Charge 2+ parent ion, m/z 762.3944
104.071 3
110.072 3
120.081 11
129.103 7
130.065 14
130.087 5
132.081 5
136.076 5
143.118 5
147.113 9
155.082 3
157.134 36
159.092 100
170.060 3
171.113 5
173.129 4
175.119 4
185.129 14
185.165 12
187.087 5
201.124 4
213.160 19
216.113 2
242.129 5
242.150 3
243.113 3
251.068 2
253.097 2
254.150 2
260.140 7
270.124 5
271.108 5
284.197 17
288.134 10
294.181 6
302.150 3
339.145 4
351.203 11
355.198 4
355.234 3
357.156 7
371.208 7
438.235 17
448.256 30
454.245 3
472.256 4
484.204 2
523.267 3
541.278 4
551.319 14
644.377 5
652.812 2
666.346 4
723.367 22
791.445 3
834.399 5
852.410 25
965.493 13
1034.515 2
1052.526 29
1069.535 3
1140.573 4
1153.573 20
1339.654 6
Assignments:
mz,ion
147.113,y1 +K
294.181,y2 +F
351.203,y3 +G
438.235,y4 +S
551.319,y5 +L
666.346,y6 +D
723.367,y7 +G
852.410,y8 +Q(deam)
965.493,y9 +I
1052.526,y10 +S
1153.573,y11 +T
1339.654,y12 +W
185.129,b2 +AI
371.208,b3 +W
472.256,b4 +T
129.103,y1-18
130.087,y1-17
834.399,y8-18
1034.515,y10-18
454.245,b4-18
541.278,b5-18
157.134,a2
173.129,int. SI-28
201.124,int. SI
260.140,int. WT-28
270.124,int. WT-18
288.134,int. WT
120.081,Imm-F
159.092,Imm-W
Suggested sequence: AIWTSIQ(deam)GDLSGFK, confident, 99%
Modifications: deamidation on Q7
Chemical formula: C70H106N16O22
Monoisotopic mass: 1522.7668 Da

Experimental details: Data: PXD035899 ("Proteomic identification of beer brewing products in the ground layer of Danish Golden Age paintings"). Sample details: material: painting ground layer (canvas). Cleaved with trypsin. Fragment spectra were generated by HCD and measured on Q Exactive HF.